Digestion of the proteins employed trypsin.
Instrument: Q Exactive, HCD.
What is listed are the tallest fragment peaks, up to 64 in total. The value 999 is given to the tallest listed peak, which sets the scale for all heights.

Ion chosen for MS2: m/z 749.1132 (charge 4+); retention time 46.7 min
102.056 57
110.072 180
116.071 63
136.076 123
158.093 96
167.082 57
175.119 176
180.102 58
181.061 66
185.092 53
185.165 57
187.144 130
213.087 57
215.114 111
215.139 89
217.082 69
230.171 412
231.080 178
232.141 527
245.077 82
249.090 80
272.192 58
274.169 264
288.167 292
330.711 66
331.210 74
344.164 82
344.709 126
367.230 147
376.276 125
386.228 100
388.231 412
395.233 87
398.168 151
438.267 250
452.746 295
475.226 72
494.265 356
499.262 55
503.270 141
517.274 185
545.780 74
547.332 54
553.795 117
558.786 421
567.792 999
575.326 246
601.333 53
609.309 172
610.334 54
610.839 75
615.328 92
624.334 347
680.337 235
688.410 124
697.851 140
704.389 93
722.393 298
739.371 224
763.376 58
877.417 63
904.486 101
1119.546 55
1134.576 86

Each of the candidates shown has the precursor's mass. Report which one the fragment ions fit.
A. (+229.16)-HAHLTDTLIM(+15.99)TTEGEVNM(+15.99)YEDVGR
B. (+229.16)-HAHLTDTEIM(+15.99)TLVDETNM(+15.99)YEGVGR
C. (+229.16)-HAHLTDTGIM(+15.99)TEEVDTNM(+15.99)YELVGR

Best fit: B
b and y ions matched to peaks: 13 for A, 20 for B and 13 for C.

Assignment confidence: 99%
Annotated peaks: y1 at 175.12, y2 at 232.14, y3 at 331.21, y4 at 388.23, y5 at 517.27, y6 at 680.34, b1 at 367.23, b2 at 438.27, b3 at 575.33, b3^2 at 288.17, b4 at 688.41, b4^2 at 344.71, b5^2 at 395.23, b6 at 904.49, b6^2 at 452.75, b7^2 at 503.27, b8 at 1134.58, b8^2 at 567.79, b9^2 at 624.33, b10^2 at 697.85, y1-17 at 158.09, y2-17 at 215.11, y5-18 at 499.26, y7-64 at 763.38, y8-64 at 877.42, b5-18^2 at 386.23, b7-18^2 at 494.27, b8-18^2 at 558.79, b9-18^2 at 615.33, b11-18^2 at 739.37, a3 at 547.33, internal-LT-28 at 187.14, internal-LT at 215.14, internal-TD at 217.08, internal-M(+15.99)T-18 at 231.08, internal-DE at 245.08, internal-M(+15.99)T at 249.09, imm(E) at 102.06, imm(H) at 110.07, imm(Y) at 136.08, intact tag at 230.17